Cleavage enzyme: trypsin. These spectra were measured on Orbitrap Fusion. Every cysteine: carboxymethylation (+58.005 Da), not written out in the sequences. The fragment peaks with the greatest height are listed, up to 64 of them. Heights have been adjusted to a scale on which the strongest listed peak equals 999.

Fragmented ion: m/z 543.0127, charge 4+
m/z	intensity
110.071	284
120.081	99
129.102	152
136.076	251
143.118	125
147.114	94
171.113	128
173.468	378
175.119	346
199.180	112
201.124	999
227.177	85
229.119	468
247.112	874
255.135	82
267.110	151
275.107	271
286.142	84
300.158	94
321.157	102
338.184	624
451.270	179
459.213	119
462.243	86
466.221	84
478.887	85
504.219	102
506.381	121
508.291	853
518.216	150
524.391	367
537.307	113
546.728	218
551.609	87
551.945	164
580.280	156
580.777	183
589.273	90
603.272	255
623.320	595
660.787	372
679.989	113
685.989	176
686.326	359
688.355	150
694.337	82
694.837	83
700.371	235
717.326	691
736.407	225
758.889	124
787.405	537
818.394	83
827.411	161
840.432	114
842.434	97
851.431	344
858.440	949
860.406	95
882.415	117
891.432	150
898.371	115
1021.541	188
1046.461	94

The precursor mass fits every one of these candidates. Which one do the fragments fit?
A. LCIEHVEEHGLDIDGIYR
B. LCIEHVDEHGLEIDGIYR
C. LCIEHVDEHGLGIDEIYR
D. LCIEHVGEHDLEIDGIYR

Best fit: A
Count of matched b and y ions: 15 for A, 11 for B, 7 for C and 11 for D.

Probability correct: 0.99
Peak assignments:
175.119 y(1)
338.184 y(2)
451.270 y(3)
508.291 y(4)
623.320 y(5)
736.407 y(6)
851.431 y(7)
1021.541 y(9)
551.609 y(14)^3+
891.432 y(15)^2+
685.989 y(17)^3+
275.107 b(2)
882.415 b(7)
603.272 b(10)^2+
717.326 b(12)^2+
321.157 y(2)-NH3
818.394 y(14)-NH3^2+
247.112 a(2)
143.118 int. GL-CO
171.113 int. GL
201.124 int. VE-CO
229.119 int. VE
267.110 int. EH
286.142 int. GLD
110.071 imm H
136.076 imm Y
551.945 y(14)^3+ iso1
686.326 y(17)^3+ iso1